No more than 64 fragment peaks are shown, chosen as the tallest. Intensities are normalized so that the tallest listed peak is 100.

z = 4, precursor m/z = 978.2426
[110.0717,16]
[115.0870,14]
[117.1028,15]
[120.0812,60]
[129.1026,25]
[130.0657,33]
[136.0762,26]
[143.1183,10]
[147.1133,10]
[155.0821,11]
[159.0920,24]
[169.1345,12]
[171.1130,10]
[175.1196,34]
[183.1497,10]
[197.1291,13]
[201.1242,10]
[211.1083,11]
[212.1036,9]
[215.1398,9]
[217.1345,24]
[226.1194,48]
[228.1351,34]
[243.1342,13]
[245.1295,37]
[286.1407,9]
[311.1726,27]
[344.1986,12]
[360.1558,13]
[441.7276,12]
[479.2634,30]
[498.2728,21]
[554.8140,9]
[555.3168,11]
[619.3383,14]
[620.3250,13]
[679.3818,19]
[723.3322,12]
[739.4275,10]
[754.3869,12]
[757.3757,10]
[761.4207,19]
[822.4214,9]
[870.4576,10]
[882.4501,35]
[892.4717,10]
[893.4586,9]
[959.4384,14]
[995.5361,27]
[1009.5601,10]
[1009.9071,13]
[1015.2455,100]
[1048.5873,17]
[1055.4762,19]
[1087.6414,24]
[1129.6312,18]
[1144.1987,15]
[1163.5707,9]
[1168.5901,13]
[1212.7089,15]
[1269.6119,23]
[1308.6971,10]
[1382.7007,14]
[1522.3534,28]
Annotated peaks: {"147.1133": "y1 +K", "1055.4762": "y9", "1269.6119": "y11 +TL", "1382.7007": "y12 +L", "171.1130": "b2 +IG", "754.3869": "b7", "882.4501": "b8 +Q", "441.7276": "b8++", "995.5361": "b9 +I", "498.2728": "b9++", "554.8140": "b10++ +L", "619.3383": "b11++ +E", "1308.6971": "b12 +A", "129.1026": "y1-H2O", "143.1183": "a2", "286.1407": "internal-GID", "110.0717": "imm H", "120.0812": "imm F", "136.0762": "imm Y", "555.3168": "b10++ isotope"}
Top hit: IGHFVEAQILEAIGIDYVDESEVLTLADDENHINK
P(correct): 90%
Theoretical neutral mass: 3908.9320 Da; Mass error: +2.4 ppm; Share of listed intensity explained: 31%; Precursor neutral mass: 3908.941 Da; Order taken from the database: I1-G2, H3-A7, I13-V23, T25-L26, A27-N34

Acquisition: Proteolytic enzyme: trypsin. Note that fragmentation was by HCD.